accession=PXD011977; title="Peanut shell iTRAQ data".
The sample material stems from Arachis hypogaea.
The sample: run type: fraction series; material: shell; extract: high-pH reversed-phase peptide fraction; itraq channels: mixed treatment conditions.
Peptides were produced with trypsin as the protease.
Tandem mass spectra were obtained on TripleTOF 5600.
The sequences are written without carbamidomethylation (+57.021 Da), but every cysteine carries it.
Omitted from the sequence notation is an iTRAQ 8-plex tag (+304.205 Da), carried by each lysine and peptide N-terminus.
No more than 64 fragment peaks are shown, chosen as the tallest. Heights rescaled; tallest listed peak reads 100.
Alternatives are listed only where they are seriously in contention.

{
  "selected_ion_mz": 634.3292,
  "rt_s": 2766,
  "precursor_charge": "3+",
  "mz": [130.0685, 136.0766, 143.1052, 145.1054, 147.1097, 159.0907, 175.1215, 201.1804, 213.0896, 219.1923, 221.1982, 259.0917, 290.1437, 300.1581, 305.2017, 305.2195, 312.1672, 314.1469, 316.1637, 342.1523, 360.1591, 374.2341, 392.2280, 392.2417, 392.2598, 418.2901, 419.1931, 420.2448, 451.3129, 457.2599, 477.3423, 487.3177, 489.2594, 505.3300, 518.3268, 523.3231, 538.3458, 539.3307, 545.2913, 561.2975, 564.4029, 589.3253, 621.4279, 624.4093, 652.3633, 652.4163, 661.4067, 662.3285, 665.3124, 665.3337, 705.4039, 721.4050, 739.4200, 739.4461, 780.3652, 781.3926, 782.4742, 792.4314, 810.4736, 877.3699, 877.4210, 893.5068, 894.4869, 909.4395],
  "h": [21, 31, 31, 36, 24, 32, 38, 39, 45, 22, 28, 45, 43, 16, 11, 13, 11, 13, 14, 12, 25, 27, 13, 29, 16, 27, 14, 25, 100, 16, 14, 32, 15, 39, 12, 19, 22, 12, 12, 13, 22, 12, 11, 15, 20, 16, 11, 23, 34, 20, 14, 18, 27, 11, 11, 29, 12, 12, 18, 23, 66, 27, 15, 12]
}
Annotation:
m/z 175.1215: y1
m/z 290.1437: y2
m/z 419.1931: y3
m/z 665.3337: y5
m/z 780.3652: y6
m/z 877.4210: y7
m/z 392.2417: b1
m/z 505.3300: b2
m/z 652.4163: b3
m/z 739.4200: b4
m/z 810.4736: b5
m/z 487.3177: b2-H2O
m/z 721.4050: b4-H2O
m/z 893.5068: b6-H2O
m/z 477.3423: a2
m/z 624.4093: a3
m/z 782.4742: a5
m/z 360.1591: internal-PDF
Proposed sequence: SLFSATLPDFVEDR
Match confidence: very high
Mods: only the fixed ones | Chemical formula: C79[13C]7H133N20[15N]O27 | Calculated monoisotopic mass: 1899.9885 Da | Backbone bonds with an ion: 11 of 13 | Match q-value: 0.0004 | From protein: RNA helicase (Ahy_A06g026015, A0A445CJ69) | Location: 320-333 | Observed mass: 1899.966 Da | Order not shown by the fragments: T6-L7, F10-V11